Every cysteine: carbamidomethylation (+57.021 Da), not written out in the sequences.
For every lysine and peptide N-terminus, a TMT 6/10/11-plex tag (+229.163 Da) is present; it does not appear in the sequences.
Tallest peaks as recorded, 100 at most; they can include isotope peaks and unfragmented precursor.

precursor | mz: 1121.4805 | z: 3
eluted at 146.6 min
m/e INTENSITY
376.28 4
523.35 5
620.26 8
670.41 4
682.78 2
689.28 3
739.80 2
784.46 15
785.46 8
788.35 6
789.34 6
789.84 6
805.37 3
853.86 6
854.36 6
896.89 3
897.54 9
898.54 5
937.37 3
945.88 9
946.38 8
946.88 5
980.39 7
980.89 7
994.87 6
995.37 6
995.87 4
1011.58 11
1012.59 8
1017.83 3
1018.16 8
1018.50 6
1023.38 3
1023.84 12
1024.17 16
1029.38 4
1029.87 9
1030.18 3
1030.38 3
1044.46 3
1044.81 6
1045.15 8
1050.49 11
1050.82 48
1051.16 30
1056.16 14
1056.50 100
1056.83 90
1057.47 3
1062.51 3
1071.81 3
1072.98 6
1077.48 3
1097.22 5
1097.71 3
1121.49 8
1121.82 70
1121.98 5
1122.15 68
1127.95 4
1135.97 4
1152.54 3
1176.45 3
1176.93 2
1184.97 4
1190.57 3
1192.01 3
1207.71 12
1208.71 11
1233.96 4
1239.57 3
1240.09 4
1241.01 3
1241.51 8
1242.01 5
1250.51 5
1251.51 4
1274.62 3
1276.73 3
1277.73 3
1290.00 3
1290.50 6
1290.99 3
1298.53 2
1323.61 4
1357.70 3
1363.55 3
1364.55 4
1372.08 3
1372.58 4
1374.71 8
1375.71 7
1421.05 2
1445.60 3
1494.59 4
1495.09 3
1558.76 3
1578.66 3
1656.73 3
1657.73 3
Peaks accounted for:
376.28,y1 +K
523.35,y2 +F
670.41,y3 +F
784.46,y4 +N
897.54,y5 +I
1011.58,y6 +N
1207.71,y8 +PV
1374.71,y9 +S(ph)
1656.73,y11 +S(ph)D
620.26,b3 +DCD
1023.38,b6 +S(ph)VH
1250.51,b8 +NI
1364.55,b9 +N
682.78,b9++
739.80,b10++ +N
853.86,b12++ +VE
994.87,b14++ +S(ph)D
1290.00,b19++
1276.73,y9-H3PO4
1558.76,y11-H3PO4
689.28,b4-H3PO4
788.35,b5-H3PO4
1152.54,b8-H3PO4
945.88,b14-H3PO4++
1029.38,b15-H3PO4++
1241.01,b19-H3PO4++
1121.49,parent+++
785.46,y4 isotope
789.34,b5-H3PO4 isotope
854.36,b12++ isotope
898.54,y5 isotope
946.38,b14-H3PO4++ isotope
946.88,b14-H3PO4++ 2nd isotope
995.37,b14++ isotope
995.87,b14++ 2nd isotope
1012.59,y6 isotope
1208.71,y8 isotope
1241.51,b19-H3PO4++ isotope
1242.01,b19-H3PO4++ 2nd isotope
1251.51,b8 isotope
1277.73,y9-H3PO4 isotope
1290.50,b19++ isotope
1290.99,b19++ 2nd isotope
1375.71,y9 isotope
1657.73,y11 isotope
Proposed peptide: DCDS(ph)VHNINNVES(ph)DS(ph)PVNINFFK (prob. 0.98)
Calculated mass: 3361.4171 Da
Source protein: Uncharacterized protein (PF3D7_1021700, Q8IJI6)
Neutral mass: 3361.420 Da
Order not fixed by the main ion series: D1-D3, S4-H6, N7-I8, V11-E12, S13-D14, P16-V17

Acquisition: Sample organism: Plasmodium falciparum 3D7. Digestion was done with trypsin. Acquired on Orbitrap Eclipse with CID.